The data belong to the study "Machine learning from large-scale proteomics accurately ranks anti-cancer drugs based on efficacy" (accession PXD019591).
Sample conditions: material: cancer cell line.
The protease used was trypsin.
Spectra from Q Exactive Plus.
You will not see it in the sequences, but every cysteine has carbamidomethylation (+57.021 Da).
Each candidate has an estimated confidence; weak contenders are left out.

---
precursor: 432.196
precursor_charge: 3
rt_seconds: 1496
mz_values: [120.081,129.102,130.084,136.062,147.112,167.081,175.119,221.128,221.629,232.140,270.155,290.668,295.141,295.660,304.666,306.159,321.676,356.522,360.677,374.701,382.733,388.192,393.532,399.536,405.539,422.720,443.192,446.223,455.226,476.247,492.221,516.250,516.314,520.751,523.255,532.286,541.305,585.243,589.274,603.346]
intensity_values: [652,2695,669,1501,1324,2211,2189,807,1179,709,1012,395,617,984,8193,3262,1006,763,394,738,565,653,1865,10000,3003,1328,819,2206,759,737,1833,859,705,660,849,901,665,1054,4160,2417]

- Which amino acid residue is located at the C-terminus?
  R, that is, arginine.

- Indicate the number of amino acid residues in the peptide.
  It contains 10 residues.

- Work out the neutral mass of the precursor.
  First m/z − 1.00728, then × 3: 1293.566 Da.

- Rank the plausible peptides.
  ERRPS(ph)PGEMR 99%

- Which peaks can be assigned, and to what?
  175.119 = y1; 221.629 = b3^2; 270.155 = b4^2; 295.141 = y5^2; 304.666 = b5-H3PO4^2; 306.159 = y2; 399.536 = precursor-H3PO4^3; 446.223 = b8-H3PO4^2; 492.221 = y4; 589.274 = y5

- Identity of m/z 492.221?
  m/z 492.221 is labelled y4, which refers to the last 4 residues (GEMR), charge 1+.

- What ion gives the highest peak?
  For m/z 399.536, the assignment is precursor-H3PO4^3: the whole peptide after loss of phosphoric acid.